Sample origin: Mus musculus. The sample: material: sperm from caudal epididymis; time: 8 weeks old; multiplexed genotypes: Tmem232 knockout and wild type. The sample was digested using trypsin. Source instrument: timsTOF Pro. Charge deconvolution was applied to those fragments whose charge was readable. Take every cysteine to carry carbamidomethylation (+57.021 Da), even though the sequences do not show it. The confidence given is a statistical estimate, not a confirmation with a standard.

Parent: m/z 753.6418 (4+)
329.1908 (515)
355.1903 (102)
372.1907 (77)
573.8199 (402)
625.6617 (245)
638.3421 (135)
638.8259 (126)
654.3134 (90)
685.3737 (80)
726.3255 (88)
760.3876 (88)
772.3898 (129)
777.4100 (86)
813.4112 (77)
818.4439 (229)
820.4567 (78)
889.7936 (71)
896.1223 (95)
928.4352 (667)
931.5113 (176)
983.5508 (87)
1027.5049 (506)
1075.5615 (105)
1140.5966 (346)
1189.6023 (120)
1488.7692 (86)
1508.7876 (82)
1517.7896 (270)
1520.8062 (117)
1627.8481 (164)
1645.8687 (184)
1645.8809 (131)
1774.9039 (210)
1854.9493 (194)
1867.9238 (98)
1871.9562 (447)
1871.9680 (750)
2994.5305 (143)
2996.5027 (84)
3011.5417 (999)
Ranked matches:
1. RVDVVDEDVLPEKNQEPPALARPDPGR - 0.90
PTMs: none; Bonds covered: 11 of 26; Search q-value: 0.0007; Species: Mus musculus; Stretches of unproven order: R1-E7, N14-Q15, P17-A21, R22-D24, P25-R27
Assigned peaks: y3 329.1908 | y11²⁺ 573.8199 | y12²⁺ 638.3421 | y14 1517.7896 | y15 1645.8809 | y16 1774.9039 | y17 1871.9680 | b7 813.4112 | b8 928.4352 | b9 1027.5049 | b10 1140.5966 | b21³⁺ 772.3898 | y15-H2O 1627.8481 | y17-NH3 1854.9493 | precursor 3011.5417